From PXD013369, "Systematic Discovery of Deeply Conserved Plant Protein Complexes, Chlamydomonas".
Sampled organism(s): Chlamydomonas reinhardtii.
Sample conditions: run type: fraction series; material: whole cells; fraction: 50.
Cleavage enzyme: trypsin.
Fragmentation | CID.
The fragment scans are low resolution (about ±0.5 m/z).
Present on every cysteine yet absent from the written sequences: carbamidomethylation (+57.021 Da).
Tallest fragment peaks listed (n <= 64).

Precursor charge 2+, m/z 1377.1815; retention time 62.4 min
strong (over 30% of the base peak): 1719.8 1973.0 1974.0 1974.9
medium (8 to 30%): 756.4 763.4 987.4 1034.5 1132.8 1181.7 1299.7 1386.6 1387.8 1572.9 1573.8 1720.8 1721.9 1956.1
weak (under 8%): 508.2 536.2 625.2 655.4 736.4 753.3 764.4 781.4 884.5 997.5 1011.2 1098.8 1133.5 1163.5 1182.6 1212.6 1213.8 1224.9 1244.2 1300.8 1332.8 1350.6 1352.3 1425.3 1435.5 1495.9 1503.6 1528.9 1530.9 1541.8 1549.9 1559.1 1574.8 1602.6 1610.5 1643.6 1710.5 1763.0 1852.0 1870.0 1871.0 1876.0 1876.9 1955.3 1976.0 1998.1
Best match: VGSFVYGAPGVFWSSNTLQTFFWR (99%)
Backbone bonds with an ion: 13 of 23
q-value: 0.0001
From protein: Uncharacterized protein (CHLRE_07g352000v5, A0A2K3DLE7)
Position in protein: 288-311
Organism: Chlamydomonas reinhardtii
Residues the ladder does not order: V1-V5, Y6-A8, G10-V11, N16-T17, F22-R24
Annotation: y(3) at 508.2, y(4) at 655.4, y(5) at 756.4, y(6) at 884.5, y(7) at 997.5, y(9) at 1212.6, y(10) at 1299.7, y(11) at 1386.6, y(12) at 1572.9, y(13) at 1719.8, y(15) at 1876.0, y(16) at 1973.0, y(16) 2+ at 987.4, y(19) 2+ at 1132.8, b(8) at 781.4, b(11) at 1034.5, b(12) at 1181.7, b(15) at 1541.8, b(18) at 1870.0, b(19) at 1998.1, y(16)-NH3 at 1956.1, b(8)-H2O at 763.4, b(18)-H2O at 1852.0, b(12) M+1 at 1182.6, y(9) M+1 at 1213.8, y(10) M+1 at 1300.8, y(11) M+1 at 1387.8, y(12) M+1 at 1573.8, y(13) M+1 at 1720.8, b(18) M+1 at 1871.0, y(15) M+1 at 1876.9, y(16) M+1 at 1974.0